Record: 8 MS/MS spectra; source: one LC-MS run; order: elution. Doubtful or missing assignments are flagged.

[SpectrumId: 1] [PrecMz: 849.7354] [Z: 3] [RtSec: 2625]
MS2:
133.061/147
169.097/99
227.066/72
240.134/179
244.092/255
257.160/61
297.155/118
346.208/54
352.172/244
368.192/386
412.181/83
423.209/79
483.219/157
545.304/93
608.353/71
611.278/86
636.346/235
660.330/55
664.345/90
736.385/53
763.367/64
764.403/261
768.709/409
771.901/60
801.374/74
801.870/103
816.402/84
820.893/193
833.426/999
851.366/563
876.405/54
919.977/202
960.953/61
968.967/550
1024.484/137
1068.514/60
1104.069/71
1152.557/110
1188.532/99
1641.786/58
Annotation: 346.208 = y3+ +AQK | 545.304 = y5+ +AQ | 660.330 = y6+ +D | 1188.532 = y10+ | 820.893 = y14++ | 968.967 = y17++ +PAQ | 1068.514 = y19++ +AQ | 1152.557 = y21++ +PA | 768.709 = y21+++ | 244.092 = b2+ +DQ | 412.181 = b4+ +PA | 483.219 = b5+ +A | 611.278 = b6+ +Q | 257.160 = y2-H2O+ | 763.367 = y13-H2O++ | 771.901 = y14-H3PO4++ | 876.405 = y15-NH3++ | 919.977 = y17-H3PO4++ | 1024.484 = y18-NH3++ | 227.066 = b2-NH3+ | 240.134 = int PAA | 297.155 = int QPA | 368.192 = int QPAA
Sequence: DQPAAQPAQPLNQPHT[+79.9663]IDAQAQK
ID confidence: good
Monoisotopic mass: 2546.1915 Da
Mass error: -2.8 ppm
Bonds covered: 9 of 22
From protein: Sec-independent protein translocase protein TatA (tatA, Q9HUB5)
Protein positions: 52-74
Organism: Pseudomonas aeruginosa
Observed mass: 2546.184 Da

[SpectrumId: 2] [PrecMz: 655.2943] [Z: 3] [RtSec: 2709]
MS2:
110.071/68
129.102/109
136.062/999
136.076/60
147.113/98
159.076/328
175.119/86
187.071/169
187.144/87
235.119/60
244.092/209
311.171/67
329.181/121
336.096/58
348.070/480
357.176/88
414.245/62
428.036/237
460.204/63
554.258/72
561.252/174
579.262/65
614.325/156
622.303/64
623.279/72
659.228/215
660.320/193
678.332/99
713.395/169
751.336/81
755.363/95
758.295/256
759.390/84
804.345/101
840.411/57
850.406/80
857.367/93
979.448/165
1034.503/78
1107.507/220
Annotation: 147.113 = y1+ +K | 659.228 = y5+ | 758.295 = y6+ +V | 857.367 = y7+ +V | 804.345 = y14++ | 187.071 = b2+ +DA | 244.092 = b3+ +G | 357.176 = b4+ +L | 850.406 = b9+ | 979.448 = b10+ +E | 1107.507 = b11+ +Q | 554.258 = b11++ | 129.102 = y1-H2O+ | 460.204 = y4-H3PO4+ | 561.252 = y5-H3PO4+ | 660.320 = y6-H3PO4+ | 759.390 = y7-H3PO4+ | 755.363 = y14-H3PO4++ | 840.411 = y16-H3PO4++ | 159.076 = a2+ | 329.181 = a4+ | 235.119 = int PH | 623.279 = int PHTSAE | 110.071 = H immonium
Sequence: DAGLPHTSAEQVVTDS[+79.9663]EK
ID confidence: good
Could also be: DAGLPHTSAEQVVT[+79.9663]DSEK - speculative
Monoisotopic mass: 1962.8572 Da
Mass error: +2.0 ppm
Bonds covered: 9 of 17
From protein: Translation initiation factor IF-2 (infB, Q9HV55)
Protein positions: 26-43
Organism: Pseudomonas aeruginosa
Observed mass: 1962.861 Da

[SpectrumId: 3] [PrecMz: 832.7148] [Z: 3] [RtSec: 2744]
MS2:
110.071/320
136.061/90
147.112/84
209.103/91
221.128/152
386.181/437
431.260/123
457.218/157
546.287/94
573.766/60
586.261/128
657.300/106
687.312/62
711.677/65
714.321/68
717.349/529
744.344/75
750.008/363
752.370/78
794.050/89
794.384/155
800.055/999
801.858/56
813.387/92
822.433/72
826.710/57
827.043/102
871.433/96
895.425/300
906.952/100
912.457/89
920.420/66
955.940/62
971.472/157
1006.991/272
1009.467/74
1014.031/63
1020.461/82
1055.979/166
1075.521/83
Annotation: 147.112 = y1+ +K | 431.260 = y4+ +NGI | 546.287 = y5+ +D | 895.425 = y8+ +PHD | 1009.467 = y9+ +N | 573.766 = y10++ +H | 920.420 = y17++ | 955.940 = y18++ +A | 1020.461 = y19++ +E | 1055.979 = y20++ +A | 750.008 = y21+++ +H | 386.181 = b3+ +TFH | 457.218 = b4+ +A | 586.261 = b5+ +E | 657.300 = b6+ +A | 714.321 = b7+ +G | 813.387 = b8+ +V | 912.457 = b9+ +V | 687.312 = y13-H3PO4++ | 871.433 = y17-H3PO4++ | 906.952 = y18-H3PO4++ | 971.472 = y19-H3PO4++ | 1006.991 = y20-H3PO4++ | 1075.521 = y21-H3PO4++ | 752.370 = b15-H3PO4++ | 221.128 = a2+ | 800.055 = p-H3PO4+++ | 826.710 = p-H2O+++ | 827.043 = p-NH3+++ | 209.103 = int HA | 110.071 = H immonium
Sequence: TFHAEAGVVIS[+79.9663]ASHNPHDDNGIK
ID confidence: fair
Could also be: TFHAEAGVVISAS[+79.9663]HNPHDDNGIK - speculative
From protein: Phosphoglucosamine mutase (glmM, Q9HV50)
Protein positions: 89-111
Organism: Pseudomonas aeruginosa
Observed mass: 2495.123 Da

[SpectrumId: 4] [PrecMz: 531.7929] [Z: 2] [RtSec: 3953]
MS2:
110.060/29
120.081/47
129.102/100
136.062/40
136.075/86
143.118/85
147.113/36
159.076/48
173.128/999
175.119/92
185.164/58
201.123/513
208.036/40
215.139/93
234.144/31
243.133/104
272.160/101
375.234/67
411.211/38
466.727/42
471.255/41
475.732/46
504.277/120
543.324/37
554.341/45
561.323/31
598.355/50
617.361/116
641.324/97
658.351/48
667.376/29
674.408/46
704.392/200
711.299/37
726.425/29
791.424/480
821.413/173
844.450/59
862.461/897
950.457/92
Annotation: 175.119 = y1+ +R | 375.234 = y3+ +SL | 504.277 = y4+ +E | 617.361 = y5+ +L | 704.392 = y6+ +S | 791.424 = y7+ +S | 862.461 = y8+ +A | 201.123 = b2+ +SL | 272.160 = b3+ +A | 844.450 = y8-H2O+ | 173.128 = a2+ | 159.076 = int AS | 215.139 = int LE-CO | 243.133 = int LE
Sequence: SLASSLESLR
ID confidence: firm
Monoisotopic mass: 1061.5717 Da
Mass error: -0.4 ppm
Bonds covered: 7 of 9
From protein: Type IV pilus inner membrane component PilO (pilO, G3XD51)
Protein positions: 2-11
Organism: Pseudomonas aeruginosa
Observed mass: 1061.571 Da

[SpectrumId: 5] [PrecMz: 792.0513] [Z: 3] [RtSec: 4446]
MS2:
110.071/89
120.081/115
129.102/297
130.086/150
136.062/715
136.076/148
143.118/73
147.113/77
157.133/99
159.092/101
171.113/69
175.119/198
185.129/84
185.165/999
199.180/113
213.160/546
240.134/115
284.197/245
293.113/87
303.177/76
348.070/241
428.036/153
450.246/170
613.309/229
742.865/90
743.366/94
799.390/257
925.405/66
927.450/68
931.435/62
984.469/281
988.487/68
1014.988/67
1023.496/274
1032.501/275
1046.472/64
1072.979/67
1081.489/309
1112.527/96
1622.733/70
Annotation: 175.119 = y1+ +R | 303.177 = y2+ +Q | 450.246 = y3+ +F | 613.309 = y4+ +Y | 799.390 = y5+ +W | 927.450 = y6+ +Q | 984.469 = y7+ +G | 1112.527 = y8+ +Q | 1081.489 = y17++ | 213.160 = b2+ +IV | 284.197 = b3+ +A | 1622.733 = y13-H3PO4+ | 1032.501 = y17-H3PO4++ | 1072.979 = y17-NH3++ | 185.165 = a2+ | 143.118 = int VA-CO | 157.133 = int AL-CO | 171.113 = int VA | 185.129 = int AL | 120.081 = F immonium | 136.076 = Y immonium | 159.092 = W immonium
Sequence: IVALEKPSS[+79.9663]QEQGQWYFQR
ID confidence: tentative
Could also be: IVALEKPS[+79.9663]SQEQGQWYFQR - tentative
From protein: GDP-polyphosphate phosphotransferase (ppk2, Q9I6Z1)
Protein positions: 150-168
Organism: Pseudomonas aeruginosa
Observed mass: 2373.132 Da

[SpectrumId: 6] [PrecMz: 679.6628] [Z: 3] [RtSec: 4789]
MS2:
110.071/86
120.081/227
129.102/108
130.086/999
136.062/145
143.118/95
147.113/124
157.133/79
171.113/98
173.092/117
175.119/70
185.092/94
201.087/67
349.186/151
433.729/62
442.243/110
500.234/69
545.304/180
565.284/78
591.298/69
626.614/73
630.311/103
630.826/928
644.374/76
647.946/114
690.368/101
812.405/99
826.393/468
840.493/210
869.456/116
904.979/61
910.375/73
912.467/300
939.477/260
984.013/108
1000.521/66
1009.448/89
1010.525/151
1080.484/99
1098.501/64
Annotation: 147.113 = y1+ +K | 565.284 = y5+ | 826.393 = y7+ +FN | 939.477 = y8+ +I | 201.087 = b2+ +EA | 1098.501 = b10+ | 129.102 = y1-H2O+ | 130.086 = y1-NH3+ | 910.375 = b8-H2O+ | 1009.448 = b9-H2O+ | 1000.521 = b10-H3PO4+ | 1080.484 = b10-H2O+ | 173.092 = a2+ | 143.118 = int VA-CO | 171.113 = int VA | 110.071 = H immonium | 120.081 = F immonium
Sequence: EAPLHVS[+79.9663]NVAIFNTETSK
ID confidence: good
Monoisotopic mass: 2035.9616 Da
Mass error: +2.4 ppm
Bonds covered: 5 of 17
From protein: Large ribosomal subunit protein uL24 (rplX, Q9HWE6)
Protein positions: 61-78
Organism: Pseudomonas aeruginosa
Observed mass: 2035.967 Da

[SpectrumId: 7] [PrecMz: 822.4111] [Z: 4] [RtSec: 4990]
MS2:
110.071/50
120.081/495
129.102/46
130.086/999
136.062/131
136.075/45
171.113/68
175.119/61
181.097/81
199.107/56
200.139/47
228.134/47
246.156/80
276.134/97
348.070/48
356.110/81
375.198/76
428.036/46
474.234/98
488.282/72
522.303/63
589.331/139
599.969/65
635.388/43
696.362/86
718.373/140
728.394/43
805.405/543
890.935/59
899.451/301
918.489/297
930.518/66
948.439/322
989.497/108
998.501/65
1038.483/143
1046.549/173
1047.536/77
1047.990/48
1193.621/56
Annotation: 175.119 = y1+ +R | 246.156 = y2+ +A | 375.198 = y3+ +E | 488.282 = y4+ +I | 589.331 = y5+ +T | 718.373 = y6+ +E | 805.405 = y7+ +S | 918.489 = y8+ +L | 1046.549 = y9+ +Q | 1193.621 = y10+ +F | 696.362 = y12++ +PT | 522.303 = b5+ | 635.388 = b6+ +I | 930.518 = b9+ +SAH | 728.394 = b14++ | 890.935 = b17++ +S[+79.9663]SA | 948.439 = b18++ +D | 899.451 = b18-H3PO4++ | 998.501 = b20-H3PO4++ | 171.113 = int PT-CO | 181.097 = int PT-H2O | 199.107 = int PT | 276.134 = int FQ | 474.234 = int PTFQ | 110.071 = H immonium | 120.081 = F immonium
Sequence: ATLHVISAHPSPMLS[+79.9663]SADPTFQLSETIEAR
ID confidence: tentative
Could also be: ATLHVISAHPSPMLSS[+79.9663]ADPTFQLSETIEAR - speculative; ATLHVISAHPS[+79.9663]PMLSSADPTFQLSETIEAR - speculative
From protein: UspA domain-containing protein (PA1789, Q9I2V3)
Protein positions: 167-196
Organism: Pseudomonas aeruginosa
Observed mass: 3285.615 Da

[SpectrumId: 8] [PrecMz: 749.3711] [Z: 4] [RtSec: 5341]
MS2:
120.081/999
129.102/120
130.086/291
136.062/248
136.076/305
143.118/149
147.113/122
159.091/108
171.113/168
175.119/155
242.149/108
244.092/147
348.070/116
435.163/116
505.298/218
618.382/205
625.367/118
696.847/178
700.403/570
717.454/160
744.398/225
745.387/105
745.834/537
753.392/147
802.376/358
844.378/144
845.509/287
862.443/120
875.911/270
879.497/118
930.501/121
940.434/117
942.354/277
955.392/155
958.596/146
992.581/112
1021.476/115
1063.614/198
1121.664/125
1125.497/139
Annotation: 175.119 = y1+ +R | 942.354 = y8+ | 745.834 = y13++ | 802.376 = y14++ +L | 875.911 = y15++ +F | 940.434 = y16++ +E | 171.113 = b2+ +VA | 625.367 = b6+ | 844.378 = y8-H3PO4+ | 696.847 = y13-H3PO4++ | 753.392 = y14-H3PO4++ | 143.118 = a2+ | 242.149 = int LQ | 244.092 = int NE | 120.081 = F immonium
Sequence: VALQNVASAFNEFLGLQLHPSS[+79.9663]TEEGR
ID confidence: speculative
Could also be: VALQNVASAFNEFLGLQLHPSST[+79.9663]EEGR - speculative; VALQNVASAFNEFLGLQLHPS[+79.9663]STEEGR - speculative
From protein: Aconitate hydratase A (acnA, Q9I3F5)
Protein positions: 384-410
Organism: Pseudomonas aeruginosa
Observed mass: 2993.455 Da

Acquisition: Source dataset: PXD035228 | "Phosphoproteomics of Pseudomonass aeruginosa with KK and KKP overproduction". Sample organism: Pseudomonas aeruginosa PAO1. The sample: strain: PAO1; genotype: overexpression of pfkA-pfkB-pfpC (KKP) from pHERD20T; treatment: L-arabinose induction; medium: LB with ampicillin. Enzyme: trypsin. Tandem mass spectra were obtained on Q Exactive HF by means of HCD fragmentation.